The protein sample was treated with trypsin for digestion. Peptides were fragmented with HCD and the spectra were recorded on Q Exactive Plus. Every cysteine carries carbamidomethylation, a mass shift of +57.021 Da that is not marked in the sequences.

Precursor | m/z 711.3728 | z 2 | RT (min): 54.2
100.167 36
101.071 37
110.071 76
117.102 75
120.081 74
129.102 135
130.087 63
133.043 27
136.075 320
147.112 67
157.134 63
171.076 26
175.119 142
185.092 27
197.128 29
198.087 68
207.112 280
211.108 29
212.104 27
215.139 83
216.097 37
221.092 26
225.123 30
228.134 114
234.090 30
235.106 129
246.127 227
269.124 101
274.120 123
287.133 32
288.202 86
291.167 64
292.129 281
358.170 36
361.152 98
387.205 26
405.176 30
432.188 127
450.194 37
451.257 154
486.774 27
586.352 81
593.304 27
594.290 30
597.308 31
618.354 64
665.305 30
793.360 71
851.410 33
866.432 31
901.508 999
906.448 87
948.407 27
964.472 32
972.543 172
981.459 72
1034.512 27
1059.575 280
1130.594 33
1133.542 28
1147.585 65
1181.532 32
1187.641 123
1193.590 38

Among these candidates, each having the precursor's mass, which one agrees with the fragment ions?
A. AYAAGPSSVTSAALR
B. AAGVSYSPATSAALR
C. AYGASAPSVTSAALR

Candidate C.

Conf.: high
Fragment assignments:
136.075	Imm-Y
175.119	y1+
185.092	int. PS
198.087	int. GAS-H2O
207.112	a2+
216.097	int. GAS
221.092	int. YG
235.106	b2+
274.120	b3-H2O+
287.133	int. GASA
288.202	y2+
292.129	b3+
432.188	b5-H2O+
450.194	b5+
451.257	y9++
486.774	y10++
618.354	y6+
901.508	y9+
972.543	y10+
1059.575	y11+
1187.641	y13+